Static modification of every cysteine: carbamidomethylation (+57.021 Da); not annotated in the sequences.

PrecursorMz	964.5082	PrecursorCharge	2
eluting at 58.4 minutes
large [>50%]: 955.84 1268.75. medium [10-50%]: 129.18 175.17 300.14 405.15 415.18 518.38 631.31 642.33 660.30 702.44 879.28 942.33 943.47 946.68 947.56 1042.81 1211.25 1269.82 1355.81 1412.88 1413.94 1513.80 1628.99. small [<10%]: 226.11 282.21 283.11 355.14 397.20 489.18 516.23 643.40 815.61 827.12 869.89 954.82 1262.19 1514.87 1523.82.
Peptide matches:
* GNKDTGSPEVQIAILTER, 0.99
PTMs: none; Formula: C81H138N24O30; Calculated monoisotopic mass: 1927.0011 Da; Cleavages seen: 14 of 17; Protein match: Small ribosomal subunit protein uS15 (rpsO, A9W8P9); Position in protein: 18-35
Fragment ions: 175.17 y1 | 282.21 b3-H2O | 283.11 b3-NH3 | 300.14 b3 | 397.20 b4-H2O | 405.15 y3 | 415.18 b4 | 516.23 b5 | 518.38 y4 | 631.31 y5 | 642.33 b7-H2O | 643.40 b7-H2O isotope | 660.30 b7 | 702.44 y6 | 815.61 y7 | 879.28 y16++ | 943.47 y8 | 955.84 precursor-H2O++ | 1042.81 y9 | 1268.75 y11 | 1269.82 y11 isotope | 1355.81 y12 | 1412.88 y13 | 1413.94 y13 isotope | 1513.80 y14 | 1514.87 y14 isotope | 1523.82 b15 | 1628.99 y15

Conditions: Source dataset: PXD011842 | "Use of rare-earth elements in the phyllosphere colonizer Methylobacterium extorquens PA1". The biological material was derived from Methylorubrum extorquens PA1. Recorded for this sample: strain: PA1; material: bacterial cells. The sample was digested using trypsin. Fragmentation was carried out by HCD, with Orbitrap Fusion as the instrument. Fragment masses are of low resolution, good to about 0.5 m/z.